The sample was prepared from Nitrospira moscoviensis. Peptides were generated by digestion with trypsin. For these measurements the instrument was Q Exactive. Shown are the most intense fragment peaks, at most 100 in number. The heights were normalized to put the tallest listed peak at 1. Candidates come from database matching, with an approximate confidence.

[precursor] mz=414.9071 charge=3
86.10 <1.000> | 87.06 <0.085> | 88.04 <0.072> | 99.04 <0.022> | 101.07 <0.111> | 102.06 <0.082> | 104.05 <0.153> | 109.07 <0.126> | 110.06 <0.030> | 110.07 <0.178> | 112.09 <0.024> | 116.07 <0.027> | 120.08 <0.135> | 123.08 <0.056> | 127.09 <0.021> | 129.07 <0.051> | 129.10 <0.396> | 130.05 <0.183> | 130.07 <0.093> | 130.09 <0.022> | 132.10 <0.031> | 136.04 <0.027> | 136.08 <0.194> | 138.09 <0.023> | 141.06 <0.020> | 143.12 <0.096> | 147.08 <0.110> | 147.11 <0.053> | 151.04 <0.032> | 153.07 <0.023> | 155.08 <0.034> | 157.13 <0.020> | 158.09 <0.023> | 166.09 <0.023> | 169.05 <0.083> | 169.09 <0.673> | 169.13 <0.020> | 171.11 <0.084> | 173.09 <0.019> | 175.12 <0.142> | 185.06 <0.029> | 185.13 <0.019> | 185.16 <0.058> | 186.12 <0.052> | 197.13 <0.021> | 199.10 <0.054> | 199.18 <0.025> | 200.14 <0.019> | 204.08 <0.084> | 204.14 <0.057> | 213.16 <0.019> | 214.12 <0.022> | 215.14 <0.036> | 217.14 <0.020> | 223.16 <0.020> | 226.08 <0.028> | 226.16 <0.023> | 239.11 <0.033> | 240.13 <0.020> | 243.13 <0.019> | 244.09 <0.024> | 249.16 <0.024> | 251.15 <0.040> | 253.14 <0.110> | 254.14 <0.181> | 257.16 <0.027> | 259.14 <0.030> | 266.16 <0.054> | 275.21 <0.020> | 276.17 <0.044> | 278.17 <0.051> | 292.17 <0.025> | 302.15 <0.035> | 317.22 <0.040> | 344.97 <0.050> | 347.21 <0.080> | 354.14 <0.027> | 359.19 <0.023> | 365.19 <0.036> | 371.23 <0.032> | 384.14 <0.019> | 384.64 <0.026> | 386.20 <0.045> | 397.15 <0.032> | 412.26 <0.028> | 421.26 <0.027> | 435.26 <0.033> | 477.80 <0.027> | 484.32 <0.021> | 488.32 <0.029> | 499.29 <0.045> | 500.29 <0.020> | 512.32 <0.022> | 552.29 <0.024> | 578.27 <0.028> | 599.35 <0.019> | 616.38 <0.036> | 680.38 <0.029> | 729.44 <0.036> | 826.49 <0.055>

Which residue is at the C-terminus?
Q = glutamine.

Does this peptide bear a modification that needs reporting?
No reportable modification.

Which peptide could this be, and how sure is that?
- AGKELKELLNQ (confidence 98%)

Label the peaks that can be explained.
86.10	imm. L/I
87.06	imm. N
101.07	a2
102.06	imm. E
129.07	b2
130.05	y1-NH3
147.08	y1
240.13	b3-NH3
244.09	y2-NH3
257.16	b3
371.23	internal KEL
386.20	b4
435.26	b8 2+
484.32	internal LKEL
499.29	b5